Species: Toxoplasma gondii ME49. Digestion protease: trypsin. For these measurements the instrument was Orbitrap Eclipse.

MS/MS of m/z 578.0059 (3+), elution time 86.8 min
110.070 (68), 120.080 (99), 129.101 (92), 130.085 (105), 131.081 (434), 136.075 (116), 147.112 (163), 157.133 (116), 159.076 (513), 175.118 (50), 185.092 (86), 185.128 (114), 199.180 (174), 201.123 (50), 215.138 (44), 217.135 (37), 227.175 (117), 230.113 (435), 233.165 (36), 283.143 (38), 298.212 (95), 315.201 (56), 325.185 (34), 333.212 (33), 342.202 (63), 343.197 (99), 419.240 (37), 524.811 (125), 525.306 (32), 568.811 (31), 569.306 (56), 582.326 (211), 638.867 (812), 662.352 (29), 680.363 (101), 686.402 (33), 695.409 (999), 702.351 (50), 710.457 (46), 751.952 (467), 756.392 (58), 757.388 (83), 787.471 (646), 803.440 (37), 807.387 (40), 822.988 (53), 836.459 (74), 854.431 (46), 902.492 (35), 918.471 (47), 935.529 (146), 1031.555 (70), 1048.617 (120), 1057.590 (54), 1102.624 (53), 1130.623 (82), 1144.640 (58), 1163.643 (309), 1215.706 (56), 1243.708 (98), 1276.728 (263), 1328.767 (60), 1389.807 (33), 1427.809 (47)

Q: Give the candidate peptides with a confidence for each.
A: SAALILDIVRPYSSVK (0.99)

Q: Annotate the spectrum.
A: 129.101 is y1-H2O, 130.085 is y1-NH3, 131.081 is a2, 136.075 is immonium Y, 147.112 is y1, 157.133 is AL-CO internal, 159.076 is b2, 185.128 is AL internal, 199.180 is LI-CO internal, 227.175 is LI internal, 230.113 is b3, 298.212 is ALI internal, 315.201 is y3-H2O, 325.185 is b4-H2O, 333.212 is y3, 342.202 is ILD internal, 343.197 is b4, 524.811 is y9^2+, 582.326 is y10^2+, 638.867 is y11^2+, 662.352 is y6-H2O, 680.363 is y6, 686.402 is y12-H2O^2+, 695.409 is y12^2+, 751.952 is y13^2+, 787.471 is y14^2+, 822.988 is y15^2+, 836.459 is y7, 935.529 is y8, 1048.617 is y9, 1163.643 is y10, 1276.728 is y11, 1389.807 is y12

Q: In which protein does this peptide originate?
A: SAG-related sequence SRS44 (SRS44, S8EZL1), residues 390 to 405.

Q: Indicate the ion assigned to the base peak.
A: m/z 695.409: y12^2+, the last 12 residues (ILDIVRPYSSVK), charge 2+.

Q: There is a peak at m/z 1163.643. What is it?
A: m/z 1163.643 is labelled y10, which refers to the last 10 residues (DIVRPYSSVK), charge 1+.

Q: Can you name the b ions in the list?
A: b2, b3 and b4.